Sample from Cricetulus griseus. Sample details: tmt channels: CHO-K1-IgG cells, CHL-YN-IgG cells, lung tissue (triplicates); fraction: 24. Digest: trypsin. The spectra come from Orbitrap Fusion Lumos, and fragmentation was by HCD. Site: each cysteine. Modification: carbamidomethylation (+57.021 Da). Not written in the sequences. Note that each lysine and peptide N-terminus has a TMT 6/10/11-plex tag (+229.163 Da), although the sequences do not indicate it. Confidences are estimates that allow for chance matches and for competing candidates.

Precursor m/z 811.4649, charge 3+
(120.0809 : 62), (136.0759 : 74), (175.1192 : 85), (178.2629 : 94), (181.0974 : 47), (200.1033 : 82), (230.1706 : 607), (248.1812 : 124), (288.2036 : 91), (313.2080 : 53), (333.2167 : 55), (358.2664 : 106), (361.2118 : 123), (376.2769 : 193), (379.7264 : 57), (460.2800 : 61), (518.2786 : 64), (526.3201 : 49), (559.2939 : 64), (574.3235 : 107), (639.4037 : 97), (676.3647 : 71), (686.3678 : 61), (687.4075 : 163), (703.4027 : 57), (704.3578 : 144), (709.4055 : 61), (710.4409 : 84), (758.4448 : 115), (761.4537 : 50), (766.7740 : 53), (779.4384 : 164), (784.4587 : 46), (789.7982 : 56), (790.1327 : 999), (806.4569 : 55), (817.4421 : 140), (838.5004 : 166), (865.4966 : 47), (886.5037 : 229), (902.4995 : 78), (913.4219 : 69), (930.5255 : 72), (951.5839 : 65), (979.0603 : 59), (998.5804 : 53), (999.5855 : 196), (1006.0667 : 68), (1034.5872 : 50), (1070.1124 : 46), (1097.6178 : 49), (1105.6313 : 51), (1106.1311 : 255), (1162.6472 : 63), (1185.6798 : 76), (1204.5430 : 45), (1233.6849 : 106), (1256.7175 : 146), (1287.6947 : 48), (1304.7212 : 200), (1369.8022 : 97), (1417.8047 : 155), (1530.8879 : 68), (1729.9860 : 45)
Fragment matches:
| m/z | ion |
|---|---|
| 376.2769 | y1 |
| 1034.5872 | y6 |
| 1162.6472 | y7 |
| 1233.6849 | y8 |
| 1304.7212 | y9 |
| 1417.8047 | y10 |
| 709.4055 | y10²⁺ |
| 1530.8879 | y11 |
| 1729.9860 | y13 |
| 865.4966 | y13²⁺ |
| 979.0603 | y16²⁺ |
| 703.4027 | b5 |
| 902.4995 | b7 |
| 358.2664 | y1-H2O |
| 1287.6947 | y9-NH3 |
| 526.3201 | b4-CH4SO |
| 639.4037 | b5-CH4SO |
| 710.4409 | b6-CH4SO |
| 838.5004 | b7-CH4SO |
| 951.5839 | b8-CH4SO |
| 790.1327 | precursor-CH4SO³⁺ |
| 230.1706 | whole tag |
Best match: M(+15.99)VGGIAQIIAAQEEMLRK - fair, 65%; MVGGIAQIIAAQEEM(+15.99)LRK - speculative, 35%
Protein: Talin 1 (Tln1, A0A8C2MVT2) | Taxon: Cricetulus griseus